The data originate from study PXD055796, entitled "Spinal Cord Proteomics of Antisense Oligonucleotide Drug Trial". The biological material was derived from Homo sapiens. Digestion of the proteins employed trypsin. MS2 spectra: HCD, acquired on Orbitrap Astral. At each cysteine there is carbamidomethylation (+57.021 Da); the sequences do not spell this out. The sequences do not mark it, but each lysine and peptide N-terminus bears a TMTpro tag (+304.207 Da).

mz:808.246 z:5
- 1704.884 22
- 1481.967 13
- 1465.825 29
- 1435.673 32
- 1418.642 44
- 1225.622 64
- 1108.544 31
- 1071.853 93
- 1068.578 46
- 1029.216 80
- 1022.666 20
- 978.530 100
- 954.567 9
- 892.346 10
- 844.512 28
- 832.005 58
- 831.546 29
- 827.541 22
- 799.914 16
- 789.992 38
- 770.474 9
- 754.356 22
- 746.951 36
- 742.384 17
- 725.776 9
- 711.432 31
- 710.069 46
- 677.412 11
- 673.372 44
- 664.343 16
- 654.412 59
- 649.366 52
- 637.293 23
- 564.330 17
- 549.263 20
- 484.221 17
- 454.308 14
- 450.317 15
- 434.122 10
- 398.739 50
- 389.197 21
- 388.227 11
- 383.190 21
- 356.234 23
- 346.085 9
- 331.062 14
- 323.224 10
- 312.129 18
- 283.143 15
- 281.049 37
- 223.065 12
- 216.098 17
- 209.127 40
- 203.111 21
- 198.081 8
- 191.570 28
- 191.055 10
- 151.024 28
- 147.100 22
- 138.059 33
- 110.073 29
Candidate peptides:
- KVADALTNAVAHVDDMPNALSALSDLHAHK | 0.60
- none of these | 0.40
Precursor neutral mass: 4036.194 Da
Explained peaks: Imm-H = 110.073, y4++ = 398.739, b7++ = 654.412, b8++ = 711.432, b9++ = 746.951, b11++ = 832.005